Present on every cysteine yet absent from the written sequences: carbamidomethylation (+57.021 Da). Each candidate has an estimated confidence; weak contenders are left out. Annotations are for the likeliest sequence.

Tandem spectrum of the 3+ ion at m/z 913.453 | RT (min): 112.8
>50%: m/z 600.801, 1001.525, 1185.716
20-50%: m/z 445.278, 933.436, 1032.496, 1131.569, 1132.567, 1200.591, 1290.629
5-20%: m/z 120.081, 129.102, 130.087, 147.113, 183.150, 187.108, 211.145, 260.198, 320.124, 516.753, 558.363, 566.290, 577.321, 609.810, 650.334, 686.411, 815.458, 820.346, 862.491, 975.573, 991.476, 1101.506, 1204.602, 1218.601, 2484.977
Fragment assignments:
120.08,Imm-F
129.10,y(1)-H2O
130.09,y(1)-NH3
147.11,y(1)
187.11,internal VS
260.20,y(2)
320.12,b(3)
445.28,y(4)
516.75,b(10)^2
558.36,y(5)
566.29,b(11)^2
600.80,b(12)-H2O^2
609.81,b(12)^2
650.33,b(13)-H2O^2
686.41,y(6)
815.46,y(7)
820.35,b(8)
933.44,b(9)
1001.53,y(9)
1032.50,b(10)
1131.57,b(11)
1132.57,y(10)
1200.59,b(12)-H2O
1218.60,b(12)
1290.63,y(12)
Peptide call: DGFAEGKDLVVSVMSAMGEEQINALK, confident
Mods: none | Elemental formula: C117H192N30O41S2 | Calculated mass: 2737.3303 Da | Bonds covered: 15 of 25 | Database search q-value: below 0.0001 | Measured neutral mass: 2737.337 Da | Residues the ladder does not order: D1-F3, A4-D8, V13-M14, S15-A16, G18-E19, N23-A24

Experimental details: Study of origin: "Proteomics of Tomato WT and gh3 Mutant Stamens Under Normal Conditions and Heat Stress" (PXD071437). The sample material stems from Solanum lycopersicum. Stamens ground, lysed in SDT buffer, FASP tryptic digestion, nano-UPLC coupled to Q Exactive Plus orbitrap mass spectrometer. Experimental condition: strain: Micro-Tom; material: stamens from 10 mm floral buds. The proteins underwent trypsin digestion.